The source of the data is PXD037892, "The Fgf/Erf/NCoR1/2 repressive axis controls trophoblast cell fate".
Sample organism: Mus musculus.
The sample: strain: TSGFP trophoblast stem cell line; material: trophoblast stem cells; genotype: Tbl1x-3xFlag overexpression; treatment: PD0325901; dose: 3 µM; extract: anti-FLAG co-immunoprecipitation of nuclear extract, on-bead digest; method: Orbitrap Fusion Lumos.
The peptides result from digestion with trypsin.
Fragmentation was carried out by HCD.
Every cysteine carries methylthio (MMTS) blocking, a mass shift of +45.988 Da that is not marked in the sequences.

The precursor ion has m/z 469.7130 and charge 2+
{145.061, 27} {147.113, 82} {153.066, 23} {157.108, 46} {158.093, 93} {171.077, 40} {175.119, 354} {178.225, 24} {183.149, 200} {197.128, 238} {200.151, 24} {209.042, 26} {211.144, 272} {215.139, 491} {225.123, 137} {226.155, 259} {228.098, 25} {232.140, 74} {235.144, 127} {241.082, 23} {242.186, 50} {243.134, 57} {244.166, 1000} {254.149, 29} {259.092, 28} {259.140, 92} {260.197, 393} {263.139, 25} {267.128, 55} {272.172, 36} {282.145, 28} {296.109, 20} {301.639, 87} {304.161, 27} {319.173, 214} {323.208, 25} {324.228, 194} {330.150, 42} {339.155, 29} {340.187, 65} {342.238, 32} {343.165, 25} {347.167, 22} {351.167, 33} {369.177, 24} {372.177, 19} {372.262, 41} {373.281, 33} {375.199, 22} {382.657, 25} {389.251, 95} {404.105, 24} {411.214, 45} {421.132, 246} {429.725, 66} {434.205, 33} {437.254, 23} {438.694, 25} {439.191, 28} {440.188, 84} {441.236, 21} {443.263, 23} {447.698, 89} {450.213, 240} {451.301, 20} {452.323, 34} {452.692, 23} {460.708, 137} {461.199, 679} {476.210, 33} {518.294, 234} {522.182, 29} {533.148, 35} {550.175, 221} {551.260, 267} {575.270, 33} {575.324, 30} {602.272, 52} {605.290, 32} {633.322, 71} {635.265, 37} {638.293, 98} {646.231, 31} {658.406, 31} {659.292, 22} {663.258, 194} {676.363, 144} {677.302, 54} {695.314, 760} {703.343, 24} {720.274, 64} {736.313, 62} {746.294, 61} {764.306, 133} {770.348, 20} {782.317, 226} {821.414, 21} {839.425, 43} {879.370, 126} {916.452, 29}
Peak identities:
175.119: y1+
389.251: y3+
518.294: y4+
633.322: y5+
782.317: y6+
421.132: b3+
550.175: b4+
663.258: b5+
764.306: b6+
382.657: b6++
157.108: y1-H2O+
158.093: y1-NH3+
259.140: y2-NH3+
404.105: b3-NH3+
533.148: b4-NH3+
646.231: b5-NH3+
746.294: b6-H2O+
522.182: a4+
635.265: a5+
736.313: a6+
460.708: parent-H2O++
461.199: parent-NH3++
Ranking: {"RCDELTR": "99%"}
Monoisotopic mass: 937.4110 Da | Matched intensity: 30% | Species: Mus musculus | Neutral mass: 937.411 Da | Order not fixed by the main ion series: none